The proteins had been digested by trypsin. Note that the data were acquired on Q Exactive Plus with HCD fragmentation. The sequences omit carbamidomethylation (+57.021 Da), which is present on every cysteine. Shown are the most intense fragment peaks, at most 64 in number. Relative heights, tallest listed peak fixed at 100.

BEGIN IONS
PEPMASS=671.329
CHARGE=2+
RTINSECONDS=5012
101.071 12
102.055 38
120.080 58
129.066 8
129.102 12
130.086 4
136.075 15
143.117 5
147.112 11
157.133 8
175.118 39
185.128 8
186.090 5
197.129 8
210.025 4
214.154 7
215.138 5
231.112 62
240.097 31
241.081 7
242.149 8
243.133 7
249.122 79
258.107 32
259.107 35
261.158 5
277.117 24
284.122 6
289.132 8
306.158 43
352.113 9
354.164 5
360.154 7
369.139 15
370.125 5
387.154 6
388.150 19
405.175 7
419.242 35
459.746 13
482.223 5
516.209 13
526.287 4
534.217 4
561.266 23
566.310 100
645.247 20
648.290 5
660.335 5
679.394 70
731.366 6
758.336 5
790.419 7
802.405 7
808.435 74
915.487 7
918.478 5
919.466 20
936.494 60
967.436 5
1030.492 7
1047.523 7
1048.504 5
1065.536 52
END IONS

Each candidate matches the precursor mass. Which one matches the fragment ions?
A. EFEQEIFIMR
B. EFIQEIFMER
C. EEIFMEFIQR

Selected: A, EFEQEIFIMR. For the b and y ions, the match counts are 10 for A, 3 for B and 1 for C.

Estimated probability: 99%
Annotated peaks: 101.071 -> immonium Q | 102.055 -> a1 | 120.080 -> immonium F | 175.118 -> y1 | 215.138 -> internal-EI-CO | 240.097 -> internal-EQ-H2O | 243.133 -> internal-EI | 249.122 -> a2 | 258.107 -> internal-EQ | 259.107 -> b2-H2O | 261.158 -> internal-IF | 277.117 -> b2 | 289.132 -> y2-NH3 | 306.158 -> y2 | 388.150 -> b3-H2O | 405.175 -> internal-FEQ | 419.242 -> y3 | 459.746 -> y7-H2O 2+ | 516.209 -> b4-H2O | 534.217 -> b4 | 566.310 -> y4 | 645.247 -> b5-H2O | 679.394 -> y5 | 758.336 -> b6-H2O | 790.419 -> y6-H2O | 808.435 -> y6 | 918.478 -> y7-H2O | 919.466 -> y7-NH3 | 936.494 -> y7 | 1047.523 -> y8-H2O | 1048.504 -> y8-NH3 | 1065.536 -> y8